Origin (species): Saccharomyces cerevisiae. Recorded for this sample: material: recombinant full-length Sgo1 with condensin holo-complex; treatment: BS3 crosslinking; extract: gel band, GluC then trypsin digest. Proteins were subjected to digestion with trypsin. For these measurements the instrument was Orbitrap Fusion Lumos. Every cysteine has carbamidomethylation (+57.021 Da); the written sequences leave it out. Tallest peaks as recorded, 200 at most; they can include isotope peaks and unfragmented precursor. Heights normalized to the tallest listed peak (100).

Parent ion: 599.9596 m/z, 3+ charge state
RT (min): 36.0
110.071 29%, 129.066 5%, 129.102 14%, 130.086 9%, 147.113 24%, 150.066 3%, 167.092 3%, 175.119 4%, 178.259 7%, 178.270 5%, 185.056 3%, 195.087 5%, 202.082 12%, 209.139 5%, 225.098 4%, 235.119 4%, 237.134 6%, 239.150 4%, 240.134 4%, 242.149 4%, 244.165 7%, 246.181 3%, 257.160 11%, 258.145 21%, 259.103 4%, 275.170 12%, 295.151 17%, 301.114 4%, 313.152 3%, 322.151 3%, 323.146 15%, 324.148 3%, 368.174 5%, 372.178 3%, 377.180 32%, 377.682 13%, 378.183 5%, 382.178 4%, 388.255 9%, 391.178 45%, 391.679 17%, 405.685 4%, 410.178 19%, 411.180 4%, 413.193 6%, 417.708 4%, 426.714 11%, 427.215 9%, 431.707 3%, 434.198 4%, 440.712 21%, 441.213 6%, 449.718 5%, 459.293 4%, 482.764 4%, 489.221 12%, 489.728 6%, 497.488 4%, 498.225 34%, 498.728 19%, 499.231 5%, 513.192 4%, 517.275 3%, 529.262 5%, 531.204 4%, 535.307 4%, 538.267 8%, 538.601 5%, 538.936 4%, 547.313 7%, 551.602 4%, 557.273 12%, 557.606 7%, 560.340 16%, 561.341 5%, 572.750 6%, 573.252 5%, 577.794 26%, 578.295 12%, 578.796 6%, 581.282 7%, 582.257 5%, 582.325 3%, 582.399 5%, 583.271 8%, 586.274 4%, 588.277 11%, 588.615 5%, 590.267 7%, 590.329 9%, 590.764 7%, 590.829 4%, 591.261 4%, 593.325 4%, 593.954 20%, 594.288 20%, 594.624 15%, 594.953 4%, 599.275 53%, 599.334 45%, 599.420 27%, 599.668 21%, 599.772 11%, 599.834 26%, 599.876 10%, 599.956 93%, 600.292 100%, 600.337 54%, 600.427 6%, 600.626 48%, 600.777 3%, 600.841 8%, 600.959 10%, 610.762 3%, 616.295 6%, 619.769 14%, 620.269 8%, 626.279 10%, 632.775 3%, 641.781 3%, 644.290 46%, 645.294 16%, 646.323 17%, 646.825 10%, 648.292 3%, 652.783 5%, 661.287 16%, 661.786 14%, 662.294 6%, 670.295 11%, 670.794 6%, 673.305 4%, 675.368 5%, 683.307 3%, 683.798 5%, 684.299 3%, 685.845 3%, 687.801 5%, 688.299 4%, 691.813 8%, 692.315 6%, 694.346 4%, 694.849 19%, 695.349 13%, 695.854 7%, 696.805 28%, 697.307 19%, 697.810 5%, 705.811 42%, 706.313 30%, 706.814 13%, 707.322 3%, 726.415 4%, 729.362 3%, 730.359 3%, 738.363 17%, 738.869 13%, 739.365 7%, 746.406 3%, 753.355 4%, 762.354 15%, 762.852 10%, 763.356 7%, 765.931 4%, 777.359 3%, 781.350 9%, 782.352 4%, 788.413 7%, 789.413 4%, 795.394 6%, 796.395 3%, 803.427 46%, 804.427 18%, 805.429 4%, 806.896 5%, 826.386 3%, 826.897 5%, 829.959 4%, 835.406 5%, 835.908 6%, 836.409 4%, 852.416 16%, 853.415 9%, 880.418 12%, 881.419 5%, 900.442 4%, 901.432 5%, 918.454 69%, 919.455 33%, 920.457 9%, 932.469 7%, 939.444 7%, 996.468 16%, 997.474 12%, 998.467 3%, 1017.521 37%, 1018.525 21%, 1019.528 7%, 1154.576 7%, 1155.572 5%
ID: GAGHSPHHVN[+0.9840]GADTALQK
ID confidence: 99%
Modifications: deamidation on N10 | Chemical formula: C75H116N26O26 | Calculated mass: 1796.8554 Da | Mass error: +0.9 ppm | Backbone bonds with an ion: 16 of 17 | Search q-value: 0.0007 | Residues the ladder does not order: G1-A2
Annotated peaks: y1 at 147.113, y2 at 275.170, y3 at 388.255, y4 at 459.293, y5 at 560.340, y6 at 675.368, y7 at 746.406, y8 at 803.427, y9 at 918.454, y10 at 1017.521, y11 at 1154.576, y11^2+ at 577.794, y12^2+ at 646.323, y13^2+ at 694.849, y14^2+ at 738.363, y15^2+ at 806.896, y15^3+ at 538.267, y16^2+ at 835.406, y16^3+ at 557.273, b2 at 129.066, b4 at 323.146, b5 at 410.178, b7 at 644.290, b8 at 781.350, b8^2+ at 391.178, b9 at 880.418, b9^2+ at 440.712, b10^2+ at 498.225, b13^2+ at 619.769, b14^2+ at 670.295, b15^2+ at 705.811, b16^2+ at 762.354, b17^2+ at 826.386, y1-H2O at 129.102, y1-NH3 at 130.086, y2-H2O at 257.160, y2-NH3 at 258.145, y9-H2O at 900.442, y9-NH3 at 901.432, y13-H2O^2+ at 685.845, y14-H2O^2+ at 729.362, y16-NH3^2+ at 826.897, b6-H2O at 489.221, b7-H2O at 626.279, b9-H2O^2+ at 431.707, b13-H2O^2+ at 610.762, b14-H2O^2+ at 661.287, b15-H2O^2+ at 696.805, b16-H2O^2+ at 753.355, a4 at 295.151, a7 at 616.295, precursor-H2O^3+ at 593.954, precursor^3+ at 599.956, int. GH-CO at 167.092, int. GH at 195.087, int. HV-CO at 209.139, int. HS at 225.098, int. PH at 235.119, int. HV at 237.134, int. LQ at 242.149, int. HSP at 322.151, int. PHH at 372.178, int. PHHVN[+0.9840] at 586.274, H immonium at 110.071, b4 M+1 at 324.148, b8^2+ M+1 at 391.679, b5 M+1 at 411.180, b9^2+ M+1 at 441.213, b10^2+ M+1 at 498.728, b10^2+ M+2 at 499.231, y15^3+ M+1 at 538.601, y15^3+ M+2 at 538.936, y16^3+ M+1 at 557.606, y5 M+1 at 561.341, y11^2+ M+1 at 578.295, y11^2+ M+2 at 578.796, precursor-H2O^3+ M+1 at 594.288, precursor-H2O^3+ M+2 at 594.624, precursor-H2O^3+ M+3 at 594.953, precursor^3+ M+1 at 600.292, precursor^3+ M+2 at 600.626, precursor^3+ M+3 at 600.959, b13^2+ M+1 at 620.269, b7 M+1 at 645.294, y12^2+ M+1 at 646.825, b14-H2O^2+ M+1 at 661.786, b14-H2O^2+ M+2 at 662.294, b14^2+ M+1 at 670.794, y13^2+ M+1 at 695.349, y13^2+ M+2 at 695.854, b15-H2O^2+ M+1 at 697.307, b15-H2O^2+ M+2 at 697.810, b15^2+ M+1 at 706.313, b15^2+ M+2 at 706.814, b15^2+ M+3 at 707.322, y14^2+ M+1 at 738.869, y14^2+ M+2 at 739.365, b16^2+ M+1 at 762.852, b16^2+ M+2 at 763.356, b8 M+1 at 782.352, y8 M+1 at 804.427, y8 M+2 at 805.429, y16^2+ M+1 at 835.908, y16^2+ M+2 at 836.409, b9 M+1 at 881.419, y9 M+1 at 919.455, y9 M+2 at 920.457, y10 M+1 at 1018.525, y10 M+2 at 1019.528, y11 M+1 at 1155.572